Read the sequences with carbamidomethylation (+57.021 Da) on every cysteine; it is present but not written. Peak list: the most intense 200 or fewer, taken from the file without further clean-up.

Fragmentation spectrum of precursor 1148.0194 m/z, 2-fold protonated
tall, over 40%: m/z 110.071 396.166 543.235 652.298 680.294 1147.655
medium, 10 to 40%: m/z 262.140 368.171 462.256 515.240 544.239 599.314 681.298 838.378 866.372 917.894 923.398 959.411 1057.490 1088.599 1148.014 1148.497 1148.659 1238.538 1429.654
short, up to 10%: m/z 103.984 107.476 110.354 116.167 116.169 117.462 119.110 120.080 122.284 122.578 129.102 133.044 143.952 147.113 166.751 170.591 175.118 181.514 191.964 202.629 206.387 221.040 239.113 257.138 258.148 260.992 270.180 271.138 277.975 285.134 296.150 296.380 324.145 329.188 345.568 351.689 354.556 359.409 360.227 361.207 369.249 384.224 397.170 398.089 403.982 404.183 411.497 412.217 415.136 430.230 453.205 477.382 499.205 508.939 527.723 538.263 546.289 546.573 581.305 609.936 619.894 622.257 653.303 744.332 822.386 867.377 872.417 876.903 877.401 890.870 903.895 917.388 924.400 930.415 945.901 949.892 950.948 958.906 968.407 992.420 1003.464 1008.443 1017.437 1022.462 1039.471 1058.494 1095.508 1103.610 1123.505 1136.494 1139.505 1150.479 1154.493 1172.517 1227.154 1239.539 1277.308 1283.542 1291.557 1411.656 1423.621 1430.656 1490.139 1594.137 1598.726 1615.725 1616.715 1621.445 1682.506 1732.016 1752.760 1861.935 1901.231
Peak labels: 147.113 (y1+ +K), 262.140 (y2+ +D), 361.207 (y3+ +V), 462.256 (y4+ +T), 599.314 (y5+ +H), 872.417 (y8+ +GSE), 1057.490 (y10+ +GQ), 1172.517 (y11+ +D), 1429.654 (y14+ +GSL), 1615.725 (y15+ +W), 876.903 (y16++ +H), 396.166 (b3+ +[Gln->pyro-Glu]-QFH), 543.235 (b4+ +F), 680.294 (b5+ +H), 866.372 (b6+ +W), 923.398 (b7+ +G), 1123.505 (b9+ +SL), 1238.538 (b10+ +D), 1423.621 (b12+ +GQ), 917.388 (b16++), 129.102 (y1-H2O+), 581.305 (y5-H2O+), 1039.471 (y10-H2O+), 1411.656 (y14-H2O+), 992.420 (b8-H2O+), 958.906 (b17-H2O++), 1008.443 (b18-H2O++), 368.171 (a3+), 515.240 (a4+), 652.298 (a5+), 838.378 (a6+), 1095.508 (a9+), 1139.505 (parent-NH3++), 1148.014 (parent++), 239.113 (HT internal), 257.138 (FH-CO internal), 285.134 (FH internal), 296.150 (HW-CO internal), 324.145 (HW internal), 110.071 (immonium H), 120.080 (immonium F), 397.170 (b3+ isotope), 544.239 (b4+ isotope), 653.303 (a5+ isotope), 681.298 (b5+ isotope), 867.377 (b6+ isotope), 877.401 (y16++ isotope), 917.894 (b16++ isotope), 924.400 (b7+ isotope), 1058.494 (y10+ isotope), 1239.539 (b10+ isotope), 1430.656 (y14+ isotope), 1616.715 (y15+ isotope)
Potential peptides: {"[Gln->pyro-Glu]-QFHFHWGSLDGQGSEHTVDK": 0.99}
Modified residues: cyclisation to pyroglutamate on the N-terminus
Formula: C103H139N29O32
Share of listed intensity explained: 65%
Cleavages seen: 13 of 19
From protein: Carbonic anhydrase 2 (CA2, P00918)
Residues the ladder does not order: Q1-H3, S8-L9, G11-Q12, G13-E15

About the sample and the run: Species: Homo sapiens. Experimental condition: clinical group: histologically normal; time: adult; material: lung; extract: basic reversed-phase peptide fractionation; method: basic reversed-phase fractionation, LTQ Orbitrap Velos; fraction: 15. Peptide fragmentation: HCD.